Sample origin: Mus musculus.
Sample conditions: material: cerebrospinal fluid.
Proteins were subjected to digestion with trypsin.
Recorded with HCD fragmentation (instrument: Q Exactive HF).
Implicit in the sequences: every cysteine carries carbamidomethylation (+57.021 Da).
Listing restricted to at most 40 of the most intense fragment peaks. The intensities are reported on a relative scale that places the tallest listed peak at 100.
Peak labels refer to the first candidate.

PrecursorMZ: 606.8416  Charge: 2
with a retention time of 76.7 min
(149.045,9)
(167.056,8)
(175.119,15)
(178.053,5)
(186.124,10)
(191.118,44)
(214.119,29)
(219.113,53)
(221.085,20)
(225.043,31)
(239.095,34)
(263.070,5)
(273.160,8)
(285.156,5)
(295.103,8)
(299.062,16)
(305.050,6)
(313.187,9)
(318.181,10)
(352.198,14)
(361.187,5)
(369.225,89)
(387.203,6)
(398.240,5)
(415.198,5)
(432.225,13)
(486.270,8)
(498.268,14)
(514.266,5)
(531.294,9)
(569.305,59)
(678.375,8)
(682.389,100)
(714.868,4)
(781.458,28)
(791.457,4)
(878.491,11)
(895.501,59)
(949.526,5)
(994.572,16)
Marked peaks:
y1: 175.119
y3: 369.225
y4: 498.268
y5: 569.305
y5²⁺: 285.156
y6: 682.389
y7: 781.458
y8: 895.501
y9: 994.572
b2: 219.113
b3: 318.181
b4: 432.225
b5: 531.294
y3-NH3: 352.198
b4-NH3: 415.198
b5-NH3: 514.266
a2: 191.118
int. VN-CO: 186.124
int. VN: 214.119
int. VNV: 313.187
int. FVN: 361.187
int. NVLA: 398.240
ID: AFVNVLAEPPR [very strong, 99%]
Mods: none | Precursor error: +2.0 ppm | Bonds covered: 8 of 10 | From protein: Neuronal cell adhesion molecule (Nrcam, Q810U4) | Residues: 439-449 | Cleavage: one end was not made by the enzyme | Order not fixed by the main ion series: A1-F2